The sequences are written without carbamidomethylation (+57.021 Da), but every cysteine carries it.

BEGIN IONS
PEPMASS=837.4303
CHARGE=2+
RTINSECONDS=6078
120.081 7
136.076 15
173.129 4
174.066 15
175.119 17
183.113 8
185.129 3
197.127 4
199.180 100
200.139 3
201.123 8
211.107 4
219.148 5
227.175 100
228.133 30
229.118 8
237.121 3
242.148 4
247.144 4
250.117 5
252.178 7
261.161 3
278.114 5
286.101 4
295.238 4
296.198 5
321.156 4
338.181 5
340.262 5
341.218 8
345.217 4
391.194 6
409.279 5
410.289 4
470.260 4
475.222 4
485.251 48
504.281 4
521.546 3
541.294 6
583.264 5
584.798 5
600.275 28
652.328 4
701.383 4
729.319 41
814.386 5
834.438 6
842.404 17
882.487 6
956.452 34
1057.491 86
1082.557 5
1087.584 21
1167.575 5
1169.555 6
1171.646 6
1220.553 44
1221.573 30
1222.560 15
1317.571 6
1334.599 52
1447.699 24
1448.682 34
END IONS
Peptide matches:
* ILLNYTNIEDFYR	very high
Mods: none
Precursor error: -0.0 ppm
Explained intensity: 72%
Cleavages seen: 11 of 12
Source protein: Serine-protein kinase ATM (ATM, Q13315)
Residues: 1237-1249
Order not fixed by the main ion series: none
Ion assignments: 199.180 [a2], 227.175 [b2], 1057.491 [y8], 1334.599 [y10], 485.251 [y3], 1220.553 [y9], 729.319 [y5], 956.452 [y7], 228.133 [int LN], 600.275 [y4], 1447.699 [y11], 842.404 [y6], 175.119 [y1], 136.076 [Y immonium], 341.218 [int LLN], 120.081 [F immonium], 1317.571 [y10-17], 391.194 [int LNY], 338.181 [y2], 278.114 [int NY], 340.262 [b3], 250.117 [int NY-28], 701.383 [b6-17], 504.281 [int LLNY], 321.156 [y2-17], 200.139 [int LN-28]

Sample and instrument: The sample derives from Homo sapiens. Experimental condition: material: cultured cells; fraction: HILIC fraction 6. Acquired with HCD fragmentation.